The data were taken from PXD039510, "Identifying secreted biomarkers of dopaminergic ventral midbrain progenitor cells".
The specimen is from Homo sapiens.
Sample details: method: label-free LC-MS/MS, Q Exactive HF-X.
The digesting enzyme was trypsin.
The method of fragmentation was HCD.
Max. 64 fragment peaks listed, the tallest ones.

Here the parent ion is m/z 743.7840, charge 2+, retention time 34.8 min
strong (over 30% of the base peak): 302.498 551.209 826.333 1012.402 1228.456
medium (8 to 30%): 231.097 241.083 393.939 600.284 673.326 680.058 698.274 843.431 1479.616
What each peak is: y4 (551.209) | y5 (698.274) | y6 (826.333) | y8 (1012.402) | y10 (1228.456) | b2-H2O (241.083) | a2 (231.097)
Sequence: EESEGEQFPGC[Cysteinyl]R
Estimated confidence: long shot, 35%